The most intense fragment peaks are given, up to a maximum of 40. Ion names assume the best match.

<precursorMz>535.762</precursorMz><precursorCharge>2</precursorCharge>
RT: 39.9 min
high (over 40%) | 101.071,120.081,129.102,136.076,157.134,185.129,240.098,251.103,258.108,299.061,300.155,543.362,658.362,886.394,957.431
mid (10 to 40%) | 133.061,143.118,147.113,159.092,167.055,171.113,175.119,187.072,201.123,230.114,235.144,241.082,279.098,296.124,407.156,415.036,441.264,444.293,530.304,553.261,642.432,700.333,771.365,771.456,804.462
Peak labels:
* 157.134 = a2
* 886.394 = y8
* 258.108 = ADA internal
* 129.102 = y1-H2O
* 957.431 = y9
* 300.155 = b3
* 185.129 = b2
* 120.081 = F immonium
* 700.333 = y6
* 553.261 = y5
* 407.156 = GSFD internal
* 147.113 = y1
* 771.365 = y7
Best hit: IADAFGSFDK (confidence 0.99)
Modified residues: none; Calculated monoisotopic mass: 1069.5080 Da; Intensity explained: 39%; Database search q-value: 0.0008; Protein match: Superoxide dismutase [Fe] (sodB, P9WGE7); Precursor neutral mass: 1069.509 Da

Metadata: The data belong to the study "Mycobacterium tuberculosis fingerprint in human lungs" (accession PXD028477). Organisms in this study: Homo sapiens and Mycobacterium tuberculosis H37Rv. Sample conditions: material: exhaled breath condensate; extract: total protein, trypsin digest. Digest: trypsin. MS instrument: Q Exactive HF-X.